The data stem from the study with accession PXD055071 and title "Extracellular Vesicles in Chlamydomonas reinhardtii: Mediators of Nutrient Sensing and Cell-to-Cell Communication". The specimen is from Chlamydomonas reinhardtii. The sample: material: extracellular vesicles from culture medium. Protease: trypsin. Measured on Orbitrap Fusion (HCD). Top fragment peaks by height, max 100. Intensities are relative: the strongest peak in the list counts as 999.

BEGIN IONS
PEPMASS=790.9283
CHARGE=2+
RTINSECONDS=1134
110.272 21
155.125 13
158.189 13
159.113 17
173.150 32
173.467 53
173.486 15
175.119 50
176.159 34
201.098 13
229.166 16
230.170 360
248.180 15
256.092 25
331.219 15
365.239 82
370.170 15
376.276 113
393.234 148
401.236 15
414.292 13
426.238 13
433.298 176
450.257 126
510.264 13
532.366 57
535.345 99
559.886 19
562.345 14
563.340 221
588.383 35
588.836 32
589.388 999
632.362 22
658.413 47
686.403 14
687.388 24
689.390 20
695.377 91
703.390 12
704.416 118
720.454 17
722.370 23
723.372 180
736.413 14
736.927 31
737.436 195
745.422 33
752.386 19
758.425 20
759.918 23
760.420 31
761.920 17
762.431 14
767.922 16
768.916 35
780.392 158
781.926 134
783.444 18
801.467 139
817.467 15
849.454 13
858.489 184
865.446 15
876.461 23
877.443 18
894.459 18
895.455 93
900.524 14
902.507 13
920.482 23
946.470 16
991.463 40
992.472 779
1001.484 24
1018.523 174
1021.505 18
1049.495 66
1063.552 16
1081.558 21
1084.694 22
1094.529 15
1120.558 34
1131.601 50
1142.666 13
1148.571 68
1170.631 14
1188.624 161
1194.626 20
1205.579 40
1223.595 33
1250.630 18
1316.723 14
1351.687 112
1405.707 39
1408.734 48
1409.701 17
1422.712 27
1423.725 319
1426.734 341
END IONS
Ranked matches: {"(tmt)-YGLC(cam)GPN(deam)GVGK(tmt)": 0.99}
Mods: a TMT 6/10/11-plex tag on the N-terminus, carbamidomethylation on C4, deamidation on N7 and a TMT 6/10/11-plex tag on K11 | Intensity explained: 66% | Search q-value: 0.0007 | Organism: Chlamydomonas reinhardtii | Residues the ladder does not order: none
Fragment matches: 376.28 is y1 | 433.30 is y2 | 532.37 is y3 | 589.39 is y4 | 704.42 is y5 | 801.47 is y6 | 401.24 is y6²⁺ | 858.49 is y7 | 1018.52 is y8 | 1131.60 is y9 | 1188.62 is y10 | 393.23 is b1 | 450.26 is b2 | 563.34 is b3 | 723.37 is b4 | 780.39 is b5 | 877.44 is b6 | 992.47 is b7 | 1049.50 is b8 | 1148.57 is b9 | 1205.58 is b10 | 687.39 is y5-NH3 | 365.24 is a1 | 535.35 is a3 | 695.38 is a4 | 849.45 is a6 | 1021.51 is a8 | 781.93 is p-H2O²⁺ | 230.17 is intact tag